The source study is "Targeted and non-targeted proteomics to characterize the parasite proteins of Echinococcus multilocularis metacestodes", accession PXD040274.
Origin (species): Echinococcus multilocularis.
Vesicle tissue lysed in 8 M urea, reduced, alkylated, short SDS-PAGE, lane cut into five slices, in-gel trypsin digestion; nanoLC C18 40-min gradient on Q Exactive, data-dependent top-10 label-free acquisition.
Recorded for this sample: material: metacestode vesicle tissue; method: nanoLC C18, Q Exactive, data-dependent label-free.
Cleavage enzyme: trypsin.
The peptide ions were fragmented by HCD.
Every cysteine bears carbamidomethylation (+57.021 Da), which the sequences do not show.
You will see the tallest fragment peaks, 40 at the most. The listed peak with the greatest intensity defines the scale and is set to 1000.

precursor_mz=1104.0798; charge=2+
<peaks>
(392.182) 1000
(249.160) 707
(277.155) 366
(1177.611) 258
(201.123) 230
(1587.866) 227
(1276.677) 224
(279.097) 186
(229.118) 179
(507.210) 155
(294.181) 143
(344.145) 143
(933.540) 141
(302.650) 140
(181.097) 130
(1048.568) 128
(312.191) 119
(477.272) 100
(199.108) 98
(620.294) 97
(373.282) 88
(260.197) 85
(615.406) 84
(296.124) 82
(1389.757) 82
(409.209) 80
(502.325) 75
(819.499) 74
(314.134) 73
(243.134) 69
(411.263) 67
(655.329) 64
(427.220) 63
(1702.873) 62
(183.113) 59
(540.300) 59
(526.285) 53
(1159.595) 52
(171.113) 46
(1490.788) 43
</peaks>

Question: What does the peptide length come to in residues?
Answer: It contains 19 residues.

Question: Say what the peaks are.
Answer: 171.113 int PT-CO; 181.097 int PT-H2O; 199.108 int PT; 201.123 int DI-CO; 229.118 int DI; 243.134 int LE; 249.160 a2+; 260.197 y2+; 277.155 b2+; 279.097 int YD; 294.181 int PTL-H2O; 296.124 int DPT-H2O; 312.191 int PTL; 314.134 int DPT; 344.145 int DID; 373.282 y3+; 392.182 b3+; 411.263 int PTLV; 427.220 int IDPT; 502.325 y4+; 507.210 int YDID; 540.300 int PTLVE; 615.406 y5+; 620.294 b5+; 655.329 int PTLVED; 819.499 y7+; 933.540 y8+; 1048.568 y9+; 1159.595 b10+; 1177.611 y10+; 1276.677 y11+; 1389.757 y12+; 1587.866 y14+

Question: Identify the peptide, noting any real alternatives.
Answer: LYDIDPTLVEDNGFLELLK
Est. probability: 0.99
Could also be: none

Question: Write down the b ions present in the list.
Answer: b2, b3, b5 and b10.